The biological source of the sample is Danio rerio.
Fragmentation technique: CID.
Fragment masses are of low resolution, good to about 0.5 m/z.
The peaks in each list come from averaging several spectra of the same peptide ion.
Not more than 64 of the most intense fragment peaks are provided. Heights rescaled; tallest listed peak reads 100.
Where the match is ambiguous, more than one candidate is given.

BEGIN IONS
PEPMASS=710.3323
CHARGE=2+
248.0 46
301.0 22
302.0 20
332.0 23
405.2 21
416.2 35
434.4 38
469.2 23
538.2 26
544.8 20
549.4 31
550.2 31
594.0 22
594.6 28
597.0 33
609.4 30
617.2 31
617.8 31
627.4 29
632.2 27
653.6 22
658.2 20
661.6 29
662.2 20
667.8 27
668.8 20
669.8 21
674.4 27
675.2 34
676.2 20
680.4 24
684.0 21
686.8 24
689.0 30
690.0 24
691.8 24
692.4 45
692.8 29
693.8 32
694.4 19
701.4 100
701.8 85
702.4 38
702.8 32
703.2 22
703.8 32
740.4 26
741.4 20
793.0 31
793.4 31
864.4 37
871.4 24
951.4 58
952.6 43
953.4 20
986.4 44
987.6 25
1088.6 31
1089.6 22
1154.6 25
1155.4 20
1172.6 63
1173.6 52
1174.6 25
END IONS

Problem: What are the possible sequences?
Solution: PAYHSALMDADTK (0.99)

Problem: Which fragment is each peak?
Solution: 248.0 is y2, 332.0 is b3, 434.4 is y4, 469.2 is b4, 538.2 is b5-H2O, 544.8 is y10++, 549.4 is y5, 627.4 is b6, 662.2 is y6-H2O or y12++, 680.4 is y6, 701.4 is parent-H2O++, 740.4 is b7, 793.4 is y7, 864.4 is y8, 871.4 is b8, 951.4 is y9, 952.6 is y9 M+1, 986.4 is b9, 987.6 is b9 M+1, 1088.6 is y10, 1089.6 is y10 M+1, 1154.6 is b11-H2O, 1155.4 is b11-H2O M+1, 1172.6 is b11, 1173.6 is b11 M+1

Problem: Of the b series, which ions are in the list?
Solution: b3, b4, b6, b7, b8, b9 and b11.

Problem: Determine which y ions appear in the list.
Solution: y2, y4, y5, y6, y7, y8, y9 and y10.

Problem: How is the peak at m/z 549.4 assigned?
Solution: The ion observed at m/z 549.4 is y5. It represents the last 5 residues (DADTK), charge 1+.

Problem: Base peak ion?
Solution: The signal at m/z 701.4 is annotated parent-H2O++: the whole peptide after loss of water.